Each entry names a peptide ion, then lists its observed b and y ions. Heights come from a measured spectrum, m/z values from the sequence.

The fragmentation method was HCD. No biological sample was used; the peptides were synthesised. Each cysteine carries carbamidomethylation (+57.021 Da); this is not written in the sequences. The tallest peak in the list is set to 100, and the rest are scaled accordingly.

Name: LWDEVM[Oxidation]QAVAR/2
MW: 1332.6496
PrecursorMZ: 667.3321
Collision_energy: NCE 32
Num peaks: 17
175.119 10 y1
246.156 21 y2
300.171 41 b2
345.224 12 y3
346.181 1 y6++
395.716 2 y7++
415.198 19 b3
416.262 15 y4
544.240 8 b4
544.320 20 y5
610.790 5 y10++
643.309 2 b5
691.356 41 y6
790.424 22 y7
919.467 25 y8
1034.494 100 y9
1220.573 6 y10

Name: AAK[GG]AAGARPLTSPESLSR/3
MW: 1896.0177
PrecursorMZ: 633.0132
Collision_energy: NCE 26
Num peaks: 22
143.081 2 b2
344.685 3 y6++
385.219 28 b3
406.230 2 b8++
456.257 10 b4
462.267 1 y4
527.294 5 b5
543.793 1 y10++
561.823 1 b11++
591.310 1 y5
605.339 2 b12++
621.844 3 y11++
657.362 4 y12++
685.873 27 y13++
688.362 4 y6
721.392 56 y14++
756.910 100 y15++
775.394 2 y7
811.453 1 b8
876.442 3 y8
877.979 19 y16++
1086.579 2 y10

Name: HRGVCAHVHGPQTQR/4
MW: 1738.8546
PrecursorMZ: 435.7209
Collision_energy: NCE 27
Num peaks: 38
147.587 3 b2++
175.119 16 y1
225.632 5 b4++
294.167 3 b2
303.178 13 y2
305.648 15 b5++
315.172 64 y5++
341.166 10 b6++
343.683 66 y6++
352.175 44 b9+++
353.853 3 y9+++
371.182 48 b10+++
403.533 7 b11+++
404.225 74 y3
409.696 100 b7++
412.212 38 y7++
430.876 8 y11+++
446.220 28 b12+++
450.257 3 b4
459.230 43 b8++
461.746 13 y8++
479.902 3 b13+++
482.905 2 y13+++
527.759 69 b9++
530.276 26 y9++
532.284 49 y4
534.939 11 y14+++
556.270 61 b10++
565.794 16 y10++
629.337 41 y5
645.810 11 y11++
668.826 10 b12++
681.325 18 b6
686.358 75 y6
723.855 3 y13++
818.384 10 b7
823.417 15 y7
917.452 26 b8

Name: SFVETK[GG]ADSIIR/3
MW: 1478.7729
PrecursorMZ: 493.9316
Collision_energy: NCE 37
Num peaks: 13
175.119 29 y1
235.108 50 b2
288.203 19 y2
334.176 6 b3
401.287 13 y3
458.764 8 y7++
488.319 64 y4
509.288 11 y8++
603.346 61 y5
674.383 100 y6
916.521 16 y7
1017.569 23 y8
1146.611 5 y9

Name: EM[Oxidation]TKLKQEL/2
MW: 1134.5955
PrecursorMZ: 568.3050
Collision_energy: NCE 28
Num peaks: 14
132.102 50 y1
261.145 31 y2
277.085 56 b2
389.203 25 y3
438.236 19 b7++
502.758 100 b8++
503.784 38 y8++
517.298 69 y4
619.312 25 b5
630.382 56 y5
747.407 38 b6
758.477 38 y6
859.525 100 y7
875.466 44 b7

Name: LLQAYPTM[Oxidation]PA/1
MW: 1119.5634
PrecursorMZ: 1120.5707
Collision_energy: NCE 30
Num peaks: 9
187.108 11 y2
227.175 4 b2
334.143 28 y3
355.234 25 b3
426.271 22 b4
435.191 6 y4
532.244 100 y5
589.334 11 b5
695.307 24 y6

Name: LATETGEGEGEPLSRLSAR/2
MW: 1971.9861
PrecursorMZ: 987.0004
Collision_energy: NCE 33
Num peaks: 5
175.119 50 y1
543.307 50 y10++
636.339 100 y12++
779.895 75 y15++
899.542 50 y8

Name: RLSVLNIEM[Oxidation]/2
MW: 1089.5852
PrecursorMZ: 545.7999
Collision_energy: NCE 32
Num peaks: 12
166.053 100 y1
285.192 4 b5++
295.096 14 y2
342.214 4 b6++
357.224 3 b3
398.756 4 b7++
408.180 4 y3
456.293 17 b4
569.377 22 b5
683.420 83 b6
796.504 37 b7
925.547 74 b8

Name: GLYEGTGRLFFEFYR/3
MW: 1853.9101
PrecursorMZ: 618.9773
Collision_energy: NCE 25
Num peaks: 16
171.113 10 b2
175.119 1 y1
334.176 10 b3
381.184 1 y5++
463.219 4 b4
485.251 3 y3
614.293 4 y4
617.822 8 y9++
668.346 9 y10++
696.857 100 y11++
761.362 76 y5
834.410 5 b8
842.910 90 y13++
908.430 3 y6
947.495 2 b9
1094.563 1 b10

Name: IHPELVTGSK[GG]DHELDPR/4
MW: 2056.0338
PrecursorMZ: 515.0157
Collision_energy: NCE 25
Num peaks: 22
175.119 2 y1
251.150 24 b2
272.172 100 y2
345.203 2 b6++
395.727 4 b7++
423.206 1 y10+++
456.888 7 y11+++
477.246 7 b4
489.911 1 y12+++
500.283 1 y4
590.330 41 b5
595.964 12 b15+++
602.971 10 y15+++
605.794 3 y9++
634.305 19 y10++
646.336 1 b11++
684.829 31 y11++
689.398 17 b6
714.865 1 b12++
734.363 3 y12++
790.446 1 b7
790.905 1 y13++

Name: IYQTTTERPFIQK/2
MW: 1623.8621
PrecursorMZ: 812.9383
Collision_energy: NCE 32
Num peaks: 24
147.113 20 y1
275.171 22 y2
277.155 37 b2
388.255 9 y3
405.213 23 b3
506.261 7 b4
535.324 1 y4
560.311 2 y9++
610.835 8 y10++
619.314 2 b10++
632.377 21 y5
674.865 42 y11++
756.396 44 y12++
788.478 20 y6
917.520 17 y7
993.500 15 b8
1018.568 38 y8
1119.616 55 y9
1220.663 100 y10
1237.621 16 b10
1348.722 52 y11
1350.705 22 b11
1478.764 9 b12
1511.785 7 y12

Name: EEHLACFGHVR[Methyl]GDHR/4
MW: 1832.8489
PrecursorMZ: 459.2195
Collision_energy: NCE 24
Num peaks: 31
175.119 22 y1
259.092 6 b2
290.640 2 b5++
297.495 18 y7+++
312.178 100 y2
316.502 9 y8+++
365.525 9 y9+++
370.655 5 b6++
377.209 17 y6++
396.151 16 b3
418.868 16 y10+++
427.205 17 y3
442.548 34 y11+++
445.739 44 y7++
469.891 5 b12+++
472.700 2 b8++
474.250 89 y8++
480.242 27 y12+++
508.233 21 b13+++
509.235 9 b4
525.929 47 y13+++
541.230 2 b9++
547.784 61 y9++
553.920 5 b14+++
580.273 12 b5
627.799 31 y10++
663.318 17 y11++
719.860 5 y12++
740.303 12 b6
761.846 1 b13++
944.393 3 b8

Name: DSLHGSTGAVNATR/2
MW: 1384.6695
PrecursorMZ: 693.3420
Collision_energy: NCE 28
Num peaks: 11
453.209 38 b4
510.231 12 b5
535.771 100 y11++
592.313 12 y12++
597.263 6 b6
635.829 12 y13++
688.374 12 y7
789.421 12 y8
876.453 19 y9
933.475 81 y10
1070.534 12 y11